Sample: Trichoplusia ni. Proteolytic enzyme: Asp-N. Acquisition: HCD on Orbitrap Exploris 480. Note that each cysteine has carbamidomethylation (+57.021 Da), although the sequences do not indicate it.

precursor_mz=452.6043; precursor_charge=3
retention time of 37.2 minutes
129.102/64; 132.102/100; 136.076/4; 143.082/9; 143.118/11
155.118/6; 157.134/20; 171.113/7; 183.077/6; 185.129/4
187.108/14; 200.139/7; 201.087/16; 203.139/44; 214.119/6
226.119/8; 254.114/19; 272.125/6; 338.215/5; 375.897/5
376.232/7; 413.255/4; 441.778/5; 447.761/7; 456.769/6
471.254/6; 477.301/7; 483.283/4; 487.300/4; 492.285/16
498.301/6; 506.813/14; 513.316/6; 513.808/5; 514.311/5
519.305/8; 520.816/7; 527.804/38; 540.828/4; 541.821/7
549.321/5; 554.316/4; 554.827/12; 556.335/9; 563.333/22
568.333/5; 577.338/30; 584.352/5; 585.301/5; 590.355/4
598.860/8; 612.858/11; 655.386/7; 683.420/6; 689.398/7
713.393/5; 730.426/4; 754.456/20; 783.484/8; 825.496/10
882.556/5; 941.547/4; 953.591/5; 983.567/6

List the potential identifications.
[Acetyl]-ASAKANKKAAAVAI (99%)

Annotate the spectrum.
m/z 132.102: y1
m/z 143.082: int(AA)
m/z 143.118: int(AV-CO)
m/z 171.113: int(AV)
m/z 183.077: b2-H2O
m/z 185.129: y2-H2O
m/z 200.139: int(AK)
m/z 201.087: b2
m/z 203.139: y2
m/z 214.119: int(AAA)
m/z 254.114: b3-H2O
m/z 272.125: b3
m/z 447.761: b9-H2O++
m/z 456.769: b9++
m/z 471.254: b5
m/z 483.283: b10-H2O++
m/z 492.285: b10++
m/z 527.804: b11++
m/z 568.333: b12-H2O++
m/z 577.338: b12++
m/z 585.301: b6
m/z 612.858: b13++
m/z 713.393: b7
m/z 983.567: b10

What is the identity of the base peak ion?
The signal at m/z 132.102 is annotated y1: the last residue (I), charge 1+.

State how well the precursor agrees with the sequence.
The deviation from the calculated m/z of 452.6050 is -1.6 ppm.

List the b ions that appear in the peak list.
b2, b3, b5, b6, b7, b9, b10, b11, b12 and b13.